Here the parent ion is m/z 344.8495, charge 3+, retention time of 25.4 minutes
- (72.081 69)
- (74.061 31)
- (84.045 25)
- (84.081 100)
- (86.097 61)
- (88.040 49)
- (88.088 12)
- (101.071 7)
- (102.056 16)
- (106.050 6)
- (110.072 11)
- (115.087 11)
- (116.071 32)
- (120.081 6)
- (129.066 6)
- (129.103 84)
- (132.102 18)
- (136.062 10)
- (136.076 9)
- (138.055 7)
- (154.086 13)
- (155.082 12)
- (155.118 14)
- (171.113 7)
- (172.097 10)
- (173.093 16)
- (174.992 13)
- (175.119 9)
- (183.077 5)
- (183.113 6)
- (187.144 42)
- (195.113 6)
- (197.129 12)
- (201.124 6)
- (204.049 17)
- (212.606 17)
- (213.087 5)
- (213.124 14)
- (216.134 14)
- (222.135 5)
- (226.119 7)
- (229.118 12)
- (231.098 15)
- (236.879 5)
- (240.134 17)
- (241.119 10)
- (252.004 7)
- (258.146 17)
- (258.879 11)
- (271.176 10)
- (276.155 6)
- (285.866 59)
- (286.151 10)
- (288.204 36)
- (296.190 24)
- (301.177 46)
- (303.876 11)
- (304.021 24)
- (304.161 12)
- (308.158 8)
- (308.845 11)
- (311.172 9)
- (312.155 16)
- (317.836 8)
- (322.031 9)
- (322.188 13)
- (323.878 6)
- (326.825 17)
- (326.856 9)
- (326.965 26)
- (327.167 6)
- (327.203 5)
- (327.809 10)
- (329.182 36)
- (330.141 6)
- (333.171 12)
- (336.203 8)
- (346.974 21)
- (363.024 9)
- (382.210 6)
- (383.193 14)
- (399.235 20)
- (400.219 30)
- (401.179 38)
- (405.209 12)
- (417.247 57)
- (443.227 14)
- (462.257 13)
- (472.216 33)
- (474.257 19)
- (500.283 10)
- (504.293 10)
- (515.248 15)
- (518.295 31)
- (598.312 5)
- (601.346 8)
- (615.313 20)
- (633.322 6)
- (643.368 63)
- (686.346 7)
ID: KEAADTERL
Confidence in the match: near certain
PTMs: none | Share of listed intensity explained: 37% | Backbone bonds with an ion: 7 of 8 | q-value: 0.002 | Measured neutral mass: 1031.527 Da
Fragment assignments:
imm T 74.06
imm E-H2O 84.05
imm K-NH3 84.08
imm L/I 86.10
imm D 88.04
imm E 102.06
y1 132.10
b2-H2O 240.13
b2-NH3 241.12
b2 258.15
y2-NH3 271.18
y2 288.20
y5-H2O++ 308.16
b3-H2O 311.17
b3-NH3 312.16
b3 329.18
b4-H2O 382.21
b4-NH3 383.19
y3-H2O 399.24
b4 400.22
y3 417.25
y4-H2O 500.28
b5 515.25
y4 518.30
y5-H2O 615.31
y5 633.32
y6-H2O 686.35

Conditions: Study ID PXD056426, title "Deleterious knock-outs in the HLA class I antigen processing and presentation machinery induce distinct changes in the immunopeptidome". The sample analysed here came from Homo sapiens. Measurement was carried out with no protease digestion. The peptide ions were fragmented by HCD; the mass spectrometer was Q Exactive HF.